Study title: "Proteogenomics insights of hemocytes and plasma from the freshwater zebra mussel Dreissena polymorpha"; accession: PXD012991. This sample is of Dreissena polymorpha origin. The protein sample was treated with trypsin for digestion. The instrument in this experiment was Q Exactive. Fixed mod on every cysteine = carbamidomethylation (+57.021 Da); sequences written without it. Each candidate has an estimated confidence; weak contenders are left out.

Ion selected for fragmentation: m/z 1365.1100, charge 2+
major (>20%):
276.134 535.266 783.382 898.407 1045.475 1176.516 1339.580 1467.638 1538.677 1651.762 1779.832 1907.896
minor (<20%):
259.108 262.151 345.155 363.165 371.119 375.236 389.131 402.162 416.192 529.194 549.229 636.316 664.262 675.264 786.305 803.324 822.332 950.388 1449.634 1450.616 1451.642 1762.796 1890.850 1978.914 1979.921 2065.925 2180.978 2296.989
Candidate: FQSADDSAQQLAQYMFDFTCLSR [good, 90%]
Chemical formula: C118H173N31O40S2; Calculated mass: 2728.1898 Da; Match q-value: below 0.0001; Organism: Dreissena polymorpha; Measured neutral mass: 2728.205 Da; Stretches of unproven order: F1-Q2, A4-D5, S22-R23
Peak labels: 262.151 (y(2) +SR), 375.236 (y(3) +L), 535.266 (y(4) +C), 636.316 (y(5) +T), 783.382 (y(6) +F), 898.407 (y(7) +D), 1045.475 (y(8) +F), 1176.516 (y(9) +M), 1339.580 (y(10) +Y), 1467.638 (y(11) +Q), 1538.677 (y(12) +A), 1651.762 (y(13) +L), 1779.832 (y(14) +Q), 1907.896 (y(15) +Q), 1978.914 (y(16) +A), 2065.925 (y(17) +S), 2180.978 (y(18) +D), 276.134 (b(2) +FQ), 363.165 (b(3) +S), 549.229 (b(5) +AD), 664.262 (b(6) +D), 822.332 (b(8) +SA), 950.388 (b(9) +Q), 1449.634 (y(11)-18), 1450.616 (y(11)-17), 1762.796 (y(14)-17), 1890.850 (y(15)-17), 259.108 (b(2)-17), 345.155 (b(3)-18), 416.192 (b(4)-18), 389.131 (internal-SADD), 402.162 (internal-QSAD), 1979.921 (y(16) M+1)